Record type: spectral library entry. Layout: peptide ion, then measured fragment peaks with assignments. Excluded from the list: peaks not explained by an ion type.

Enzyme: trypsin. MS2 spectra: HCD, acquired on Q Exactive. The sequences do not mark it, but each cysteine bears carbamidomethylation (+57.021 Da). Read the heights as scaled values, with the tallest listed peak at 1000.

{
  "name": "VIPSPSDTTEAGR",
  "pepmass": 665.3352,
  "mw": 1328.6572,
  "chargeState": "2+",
  "data": [[175.119, 386, "y1"], [185.165, 1000, "a2"], [213.160, 407, "b2"], [303.179, 157, "y3"], [467.219, 732, "y9(2+)"], [533.270, 145, "y5"], [634.324, 388, "y6"], [749.351, 300, "y7"], [836.377, 452, "y8"], [933.427, 874, "y9"], [1020.466, 243, "y10"], [1117.511, 682, "y11"]]
}
Confidence in the match: 0.99

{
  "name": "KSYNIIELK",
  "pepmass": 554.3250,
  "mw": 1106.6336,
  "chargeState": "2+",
  "data": [[129.103, 1000, "y1-H2O"], [130.086, 353, "y1-NH3"], [136.076, 237, "Imm-Y"], [147.113, 446, "y1"], [198.124, 55, "b2-H2O"], [242.186, 57, "y2-H2O"], [260.197, 350, "y2"], [356.218, 54, "int(IIE)"], [365.146, 177, "int(SYN)"], [371.230, 149, "y3-H2O"], [389.240, 115, "y3"], [391.198, 61, "int(YNI)"], [476.215, 75, "b4-NH3"], [478.230, 152, "int(SYNI)"], [502.325, 121, "y4"], [578.329, 59, "a5"], [589.302, 88, "b5-NH3"], [606.325, 134, "b5"], [719.405, 66, "b6"], [729.457, 72, "y6"], [848.448, 75, "b7"], [979.546, 252, "y8"]]
}
Confidence in the match: 0.99

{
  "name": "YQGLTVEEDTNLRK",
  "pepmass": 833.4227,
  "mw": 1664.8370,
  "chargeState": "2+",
  "data": [[129.102, 239, "y1-H2O"], [136.076, 1000, "Imm-Y"], [292.129, 489, "b2"], [349.151, 481, "b3"], [631.384, 160, "y5"], [742.886, 178, "y13-H2O(2+)"], [875.456, 201, "y7"], [986.496, 166, "y8-H2O"], [1004.498, 499, "y8"], [1103.567, 337, "y9"], [1204.615, 394, "y10"]]
}
Confidence in the match: 0.99

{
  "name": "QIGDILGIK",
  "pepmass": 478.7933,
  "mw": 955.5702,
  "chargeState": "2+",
  "data": [[129.102, 927, "y1-H2O"], [130.086, 776, "y1-NH3"], [147.113, 1000, "y1"], [214.155, 487, "a2"], [224.139, 143, "b2-H2O"], [225.124, 213, "b2-NH3"], [260.196, 248, "y2"], [284.198, 131, "int(ILG)"], [286.138, 162, "int(IGD)"], [299.171, 333, "b3"], [317.219, 570, "y3"], [396.190, 316, "b4-H2O"], [397.173, 267, "b4-NH3"], [430.301, 487, "y4"], [469.790, 145, "p-H2O(2+)"], [509.273, 340, "b5-H2O"], [543.385, 342, "y5"], [622.358, 113, "b6-H2O"], [679.377, 431, "b7-H2O"], [715.433, 849, "y7"]]
}
Confidence in the match: 0.99

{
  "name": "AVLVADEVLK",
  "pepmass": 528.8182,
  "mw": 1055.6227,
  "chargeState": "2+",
  "data": [[129.102, 1000, "y1-H2O"], [130.087, 472, "y1-NH3"], [143.118, 978, "a2"], [147.113, 571, "y1"], [171.113, 600, "b2"], [260.197, 205, "y2"], [284.197, 237, "b3"], [286.140, 112, "int(VAD)"], [316.114, 146, "int(ADE)"], [344.147, 140, "int(DEV)"], [415.184, 216, "int(VADE)"], [674.372, 523, "y6"], [773.434, 274, "y7"], [886.524, 205, "y8"]]
}
Confidence in the match: 0.98